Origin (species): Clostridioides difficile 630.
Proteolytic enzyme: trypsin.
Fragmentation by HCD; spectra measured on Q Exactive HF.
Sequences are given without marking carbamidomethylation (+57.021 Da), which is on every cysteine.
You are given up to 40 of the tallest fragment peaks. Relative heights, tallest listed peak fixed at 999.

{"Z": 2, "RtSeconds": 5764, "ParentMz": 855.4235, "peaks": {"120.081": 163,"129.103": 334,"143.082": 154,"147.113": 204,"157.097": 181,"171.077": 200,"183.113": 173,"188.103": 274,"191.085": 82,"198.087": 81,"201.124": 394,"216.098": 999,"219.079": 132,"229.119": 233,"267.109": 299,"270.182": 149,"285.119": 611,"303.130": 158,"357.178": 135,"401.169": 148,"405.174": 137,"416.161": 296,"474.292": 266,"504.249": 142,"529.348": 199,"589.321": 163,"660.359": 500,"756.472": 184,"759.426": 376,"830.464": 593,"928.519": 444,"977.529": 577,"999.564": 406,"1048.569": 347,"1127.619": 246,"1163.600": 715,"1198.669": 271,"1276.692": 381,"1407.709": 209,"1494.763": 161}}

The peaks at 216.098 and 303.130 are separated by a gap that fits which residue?
The observed gap, 87.032, agrees with the residue mass of serine (S), 87.032.

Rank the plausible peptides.
NTSMLDAFAVADDVLK (prob. 99%)

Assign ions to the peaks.
147.113 → y1
474.292 → y4
589.321 → y5
660.359 → y6
759.426 → y7
830.464 → y8
977.529 → y9
1048.569 → y10
1163.600 → y11
1276.692 → y12
1407.709 → y13
1494.763 → y14
216.098 → b2
303.130 → b3
129.103 → y1-H2O
198.087 → b2-H2O
285.119 → b3-H2O
416.161 → b4-H2O
188.103 → a2
191.085 → int. SM-CO
201.124 → int. LD-CO
219.079 → int. SM
229.119 → int. LD
357.178 → int. AVAD
401.169 → int. VADD
120.081 → imm(F)

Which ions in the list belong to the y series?
y1, y4, y5, y6, y7, y8, y9, y10, y11, y12, y13 and y14.